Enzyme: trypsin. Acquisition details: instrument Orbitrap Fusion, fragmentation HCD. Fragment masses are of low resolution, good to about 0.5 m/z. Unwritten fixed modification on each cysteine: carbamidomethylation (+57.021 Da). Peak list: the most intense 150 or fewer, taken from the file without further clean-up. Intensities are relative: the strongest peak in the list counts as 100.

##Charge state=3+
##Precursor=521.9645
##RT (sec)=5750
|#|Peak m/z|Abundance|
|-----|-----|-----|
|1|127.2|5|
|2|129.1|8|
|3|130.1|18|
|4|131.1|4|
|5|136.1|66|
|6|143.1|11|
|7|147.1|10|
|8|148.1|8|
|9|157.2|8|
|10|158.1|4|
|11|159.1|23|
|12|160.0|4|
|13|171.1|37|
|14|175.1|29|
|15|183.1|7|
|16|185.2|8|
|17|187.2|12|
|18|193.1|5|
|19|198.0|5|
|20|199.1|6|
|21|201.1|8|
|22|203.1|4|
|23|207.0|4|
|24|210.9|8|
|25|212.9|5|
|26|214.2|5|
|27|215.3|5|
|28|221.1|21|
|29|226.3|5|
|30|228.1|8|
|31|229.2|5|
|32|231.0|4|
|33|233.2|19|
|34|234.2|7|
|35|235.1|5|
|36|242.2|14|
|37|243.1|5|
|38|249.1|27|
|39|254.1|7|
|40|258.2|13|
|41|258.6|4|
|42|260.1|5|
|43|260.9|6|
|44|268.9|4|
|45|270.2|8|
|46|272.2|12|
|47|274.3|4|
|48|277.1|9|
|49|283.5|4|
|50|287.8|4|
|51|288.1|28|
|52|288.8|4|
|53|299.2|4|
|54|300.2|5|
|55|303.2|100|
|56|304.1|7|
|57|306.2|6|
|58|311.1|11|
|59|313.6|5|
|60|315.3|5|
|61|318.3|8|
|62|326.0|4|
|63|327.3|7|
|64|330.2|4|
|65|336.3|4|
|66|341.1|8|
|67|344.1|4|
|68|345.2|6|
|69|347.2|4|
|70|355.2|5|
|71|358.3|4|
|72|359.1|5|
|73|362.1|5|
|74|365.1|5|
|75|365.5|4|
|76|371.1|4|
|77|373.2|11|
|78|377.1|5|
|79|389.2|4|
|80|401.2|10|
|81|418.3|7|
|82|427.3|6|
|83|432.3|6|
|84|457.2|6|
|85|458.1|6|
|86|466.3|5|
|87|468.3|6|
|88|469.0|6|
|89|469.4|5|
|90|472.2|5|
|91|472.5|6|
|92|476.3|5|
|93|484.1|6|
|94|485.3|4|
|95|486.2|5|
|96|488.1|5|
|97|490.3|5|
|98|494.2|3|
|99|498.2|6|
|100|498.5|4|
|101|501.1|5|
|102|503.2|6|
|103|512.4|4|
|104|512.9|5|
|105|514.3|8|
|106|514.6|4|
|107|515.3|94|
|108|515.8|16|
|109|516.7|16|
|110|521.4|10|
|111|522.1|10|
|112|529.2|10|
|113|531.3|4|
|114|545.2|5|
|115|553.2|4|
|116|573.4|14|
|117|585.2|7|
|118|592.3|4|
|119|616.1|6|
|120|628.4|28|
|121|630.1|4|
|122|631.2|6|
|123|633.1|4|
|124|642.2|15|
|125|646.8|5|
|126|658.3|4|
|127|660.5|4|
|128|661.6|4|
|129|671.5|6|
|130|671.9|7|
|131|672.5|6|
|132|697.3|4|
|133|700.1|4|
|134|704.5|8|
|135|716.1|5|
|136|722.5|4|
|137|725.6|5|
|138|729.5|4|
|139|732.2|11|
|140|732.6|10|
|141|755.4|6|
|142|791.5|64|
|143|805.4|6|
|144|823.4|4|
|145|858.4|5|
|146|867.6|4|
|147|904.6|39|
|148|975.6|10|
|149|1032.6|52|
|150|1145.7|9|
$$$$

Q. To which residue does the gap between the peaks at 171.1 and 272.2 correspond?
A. The distance between the peaks is 101.1, which fits the residue mass of threonine (T), 101.0.

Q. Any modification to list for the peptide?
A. Nope.

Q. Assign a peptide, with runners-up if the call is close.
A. IGTFLGALYLPDKR (0.99)

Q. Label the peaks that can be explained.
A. 136.1 = imm Y, 143.1 = a2, 157.2 = y1-H2O, 171.1 = b2, 175.1 = y1, 258.2 = y4 2+, 272.2 = b3, 303.2 = y2, 401.2 = y3-NH3 or b4-H2O, 418.3 = y3, 514.3 = b5-H2O, 515.3 = y4, 573.4 = y10 2+, 628.4 = y5, 660.5 = b7, 791.5 = y6, 904.6 = y7, 975.6 = y8, 1032.6 = y9, 1145.7 = y10

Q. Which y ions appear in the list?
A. y1, y2, y3, y4, y5, y6, y7, y8, y9 and y10.

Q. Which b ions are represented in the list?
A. b2, b3 and b7.

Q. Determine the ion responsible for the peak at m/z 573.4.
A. m/z 573.4 = y10 2+; the last 10 residues (LGALYLPDKR), charge 2+.

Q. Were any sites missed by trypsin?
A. It contains 1, located after K13.